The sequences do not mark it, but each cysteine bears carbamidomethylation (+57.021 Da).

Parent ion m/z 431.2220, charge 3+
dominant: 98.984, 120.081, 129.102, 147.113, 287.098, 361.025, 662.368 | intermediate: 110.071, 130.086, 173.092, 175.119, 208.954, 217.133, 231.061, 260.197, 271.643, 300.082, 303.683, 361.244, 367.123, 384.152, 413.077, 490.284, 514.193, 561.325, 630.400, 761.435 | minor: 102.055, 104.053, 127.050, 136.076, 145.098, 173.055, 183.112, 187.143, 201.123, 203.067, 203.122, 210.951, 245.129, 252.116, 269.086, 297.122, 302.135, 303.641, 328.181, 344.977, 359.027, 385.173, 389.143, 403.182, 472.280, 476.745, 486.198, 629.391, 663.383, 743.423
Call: DGNPFVTAETLK - very high
Modifications: none
Mass error: -1.1 ppm
Bonds covered: 10 of 11
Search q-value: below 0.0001
Taxon: Streptococcus mutans
Observed mass: 1290.644 Da
Fragment assignments: Imm-E = 102.055, Imm-F = 120.081, y1-18 = 129.102, y1-17 = 130.086, internal TA-28 = 145.098, y1 = 147.113, b2 = 173.055, internal TA = 173.092, internal VT-18 = 183.112, internal VT = 201.123, internal PF-28 = 217.133, internal PF = 245.129, y2 = 260.197, b3-18 = 269.086, b3 = 287.098, internal TAE = 302.135, y3 = 361.244, b4-17 = 367.123, b4 = 384.152, internal TAET = 403.182, y4-18 = 472.280, y4 = 490.284, b5-17 = 514.193, y5 = 561.325, y6 = 662.368, y7-18 = 743.423, y7 = 761.435

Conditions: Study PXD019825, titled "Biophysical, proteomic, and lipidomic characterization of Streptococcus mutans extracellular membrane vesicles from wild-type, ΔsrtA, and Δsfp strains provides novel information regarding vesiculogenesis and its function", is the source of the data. The sample was prepared from Streptococcus mutans serotype C. Conditions of this sample: material: cytoplasmic membrane; medium: Terleckyj defined medium; genotype: wild type. The peptides come from proteins digested with trypsin. The instrument used was Q Exactive HF.